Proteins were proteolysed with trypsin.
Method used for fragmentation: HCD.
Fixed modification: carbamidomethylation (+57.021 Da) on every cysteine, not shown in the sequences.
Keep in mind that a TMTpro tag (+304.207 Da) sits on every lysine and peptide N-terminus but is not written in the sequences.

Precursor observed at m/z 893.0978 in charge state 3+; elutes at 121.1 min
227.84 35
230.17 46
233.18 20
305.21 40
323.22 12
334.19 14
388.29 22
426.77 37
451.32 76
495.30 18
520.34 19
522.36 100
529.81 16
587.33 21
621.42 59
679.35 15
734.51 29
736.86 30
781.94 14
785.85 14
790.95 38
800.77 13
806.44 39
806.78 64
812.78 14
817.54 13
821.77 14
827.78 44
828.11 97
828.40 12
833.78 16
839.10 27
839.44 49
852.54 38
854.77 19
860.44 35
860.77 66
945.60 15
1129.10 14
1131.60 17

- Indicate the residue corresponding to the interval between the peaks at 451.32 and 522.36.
  The residue mass of alanine (A) is 71.04, which matches the gap of 71.04.

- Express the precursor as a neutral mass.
  Result 2676.272 Da; calc: (m/z − 1.00728) × 3.

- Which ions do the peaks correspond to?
  522.36 -> y2, 451.32 -> y1, 860.77 -> prec-H3PO4+++ iso1, 621.42 -> y3, 305.21 -> whole tag, 852.54 -> b2, 426.77 -> b2++, 860.44 -> prec-H3PO4+++, 734.51 -> y4, 587.33 -> b5-H3PO4++, 495.30 -> b3++, 529.81 -> b4-H3PO4++, 945.60 -> y6-CH4SO, 785.85 -> b8-H3PO4++, 817.54 -> y5-CH4SO

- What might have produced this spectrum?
  KDHS[+79.9663]DS[+79.9663]DDQM[+15.9949]LVAK
Match confidence: very strong, 99%
Could also be: none